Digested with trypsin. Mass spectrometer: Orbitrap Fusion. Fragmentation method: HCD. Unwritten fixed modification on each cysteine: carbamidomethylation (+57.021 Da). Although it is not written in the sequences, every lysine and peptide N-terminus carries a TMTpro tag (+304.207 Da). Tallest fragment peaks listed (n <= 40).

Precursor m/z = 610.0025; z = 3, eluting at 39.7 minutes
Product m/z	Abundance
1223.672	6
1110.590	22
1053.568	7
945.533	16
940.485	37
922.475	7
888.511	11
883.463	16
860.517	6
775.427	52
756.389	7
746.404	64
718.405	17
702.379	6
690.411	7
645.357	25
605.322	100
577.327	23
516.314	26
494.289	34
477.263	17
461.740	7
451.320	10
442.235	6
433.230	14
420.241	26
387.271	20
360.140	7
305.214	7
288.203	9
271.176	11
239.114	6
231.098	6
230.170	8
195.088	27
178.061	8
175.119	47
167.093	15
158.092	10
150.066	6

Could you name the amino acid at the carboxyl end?
The residue is arginine (R).

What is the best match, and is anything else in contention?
{"DGQLGLGHTEEVLR": "99%"}

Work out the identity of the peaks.
158.09 = y1-NH3; 167.09 = internal-GH-CO; 175.12 = y1; 195.09 = internal-GH; 231.10 = internal-TE; 239.11 = internal-HT; 271.18 = y2-NH3; 288.20 = y2; 305.21 = tag ion; 360.14 = internal-TEE; 387.27 = y3; 420.24 = b1; 433.23 = y7-H2O^2; 442.24 = y7^2; 461.74 = y8-H2O^2; 477.26 = b2; 516.31 = y4; 577.33 = a3; 605.32 = b3; 645.36 = y5; 690.41 = a4; 718.41 = b4; 746.40 = y6; 775.43 = b5; 860.52 = a6; 883.46 = y7; 888.51 = b6; 922.48 = y8-H2O; 940.49 = y8; 945.53 = b7; 1053.57 = y9; 1110.59 = y10; 1223.67 = y11

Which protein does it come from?
Secretion regulating guanine nucleotide exchange factor (Sergef, A0A8I6AL11), residues 78 to 91.